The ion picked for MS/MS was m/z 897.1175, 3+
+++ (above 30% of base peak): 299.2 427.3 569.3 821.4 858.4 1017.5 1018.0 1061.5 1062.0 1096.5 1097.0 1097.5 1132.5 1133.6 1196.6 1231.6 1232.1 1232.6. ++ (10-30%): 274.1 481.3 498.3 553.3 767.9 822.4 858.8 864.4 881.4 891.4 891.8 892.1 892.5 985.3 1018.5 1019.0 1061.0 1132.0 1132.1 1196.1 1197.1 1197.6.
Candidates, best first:
1. VQAQAASGEELAVAVAERVQEKDSGF [90%]
Modifications: none; Error: -1.8 ppm; Intensity explained: 49%; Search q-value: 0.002; Protein: Retinaldehyde-binding protein 1 (RLBP1, P12271); Residues: 70-95; Taxon: Homo sapiens; Precursor neutral mass: 2688.331 Da; Cleavage: one end was not made by the enzyme
Fragment annotation: y_24++ 1232.1, y_20++ 1061.5, b_4 427.3, y_22++ 1132.5, y_19++ 1017.5, y_21++ 1097.0, b_3 299.2, b_6 569.3, y_23++ 1196.6, y_24+++ 821.4, y_5 553.3, b_5 498.3, y_14++ 767.9, b_5-NH3 481.3, y_25+++ 864.4

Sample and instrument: Sampled organism(s): Homo sapiens. Recorded for this sample: material: neural retina; clinical group: healthy (no visual impairment). Proteins were cut into peptides with chymotrypsin. The experiment used timsTOF Pro 2 as its mass spectrometer. Fragment tolerance: 0.5 m/z.